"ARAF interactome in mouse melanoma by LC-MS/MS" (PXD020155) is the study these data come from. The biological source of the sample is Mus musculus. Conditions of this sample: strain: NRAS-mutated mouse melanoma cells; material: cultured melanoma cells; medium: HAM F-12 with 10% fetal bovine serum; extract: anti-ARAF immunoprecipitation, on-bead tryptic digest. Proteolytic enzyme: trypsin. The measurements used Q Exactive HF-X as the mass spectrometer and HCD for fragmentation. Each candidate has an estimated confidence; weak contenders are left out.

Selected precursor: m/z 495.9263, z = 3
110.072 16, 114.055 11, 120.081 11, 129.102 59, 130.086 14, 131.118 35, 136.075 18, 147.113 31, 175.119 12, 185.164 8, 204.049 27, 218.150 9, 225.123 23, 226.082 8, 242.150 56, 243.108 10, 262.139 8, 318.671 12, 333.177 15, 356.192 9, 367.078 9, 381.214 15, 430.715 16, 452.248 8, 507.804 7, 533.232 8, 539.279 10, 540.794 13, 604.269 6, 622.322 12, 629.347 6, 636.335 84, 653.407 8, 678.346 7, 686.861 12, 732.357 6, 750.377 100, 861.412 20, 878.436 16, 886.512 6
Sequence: [Acetyl]-ADNEKLDNQRLK 90%
Mods: acetylation on the N-terminus; Elemental formula: C61H104N20O23; Order not shown by the fragments: N3-E4, L6-L11
Annotated peaks:
b1	114.055
y1-H2O	129.102
y1-NH3	130.086
y1	147.113
y8²⁺	507.804
y10²⁺	629.347
y11-NH3²⁺	678.346
y11²⁺	686.861
y7	886.512
Probable co-eluting peptide: IQNPSAYAK, 2+, precursor 496.26. Ions: y2 218.150, b2 242.150, b3 356.192, y3 381.214, y4 452.248, y5 539.279, y6 636.335, y7 750.377, y8 878.436